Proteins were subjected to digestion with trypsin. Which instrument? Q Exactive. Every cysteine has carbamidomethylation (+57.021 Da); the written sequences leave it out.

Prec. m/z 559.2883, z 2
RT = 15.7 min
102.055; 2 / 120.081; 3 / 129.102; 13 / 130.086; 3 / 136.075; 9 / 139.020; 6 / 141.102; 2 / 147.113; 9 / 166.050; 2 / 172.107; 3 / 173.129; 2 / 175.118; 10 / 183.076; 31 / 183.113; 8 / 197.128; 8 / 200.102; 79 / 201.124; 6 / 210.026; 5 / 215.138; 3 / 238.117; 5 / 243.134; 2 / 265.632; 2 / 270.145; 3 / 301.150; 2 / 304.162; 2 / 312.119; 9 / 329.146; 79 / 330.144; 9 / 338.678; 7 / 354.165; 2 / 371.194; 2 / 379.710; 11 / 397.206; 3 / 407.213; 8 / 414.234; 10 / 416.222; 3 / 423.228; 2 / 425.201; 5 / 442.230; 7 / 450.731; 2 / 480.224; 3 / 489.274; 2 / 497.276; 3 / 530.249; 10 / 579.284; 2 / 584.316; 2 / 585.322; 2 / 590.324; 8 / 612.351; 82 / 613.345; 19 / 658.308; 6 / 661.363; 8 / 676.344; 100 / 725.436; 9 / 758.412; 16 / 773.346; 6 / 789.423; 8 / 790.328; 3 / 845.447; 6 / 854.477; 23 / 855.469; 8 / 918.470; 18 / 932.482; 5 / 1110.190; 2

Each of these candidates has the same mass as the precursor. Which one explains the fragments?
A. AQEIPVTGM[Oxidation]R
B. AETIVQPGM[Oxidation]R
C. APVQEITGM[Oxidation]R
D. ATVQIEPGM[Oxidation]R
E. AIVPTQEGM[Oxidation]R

Answer: A, AQEIPVTGM[Oxidation]R.

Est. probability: 99%
Annotation: E immonium (102.06); a2 (172.11); int. VT-CO (173.13); y1 (175.12); b2-NH3 (183.08); int. VT-H2O (183.11); int. PV (197.13); b2 (200.10); int. VT (201.12); int. EI-CO (215.14); int. EI (243.13); a3 (301.15); b3-NH3 (312.12); b3 (329.15); y6++ (338.68); int. QEI (371.19); a4 (414.23); y4-CH4SO (416.22); b4-NH3 (425.20); b4 (442.23); y8-H2O++ (450.73); y4 (480.22); y5 (579.28); y6 (676.34); y7 (789.42); y8-CH4SO (854.48); y8 (918.47)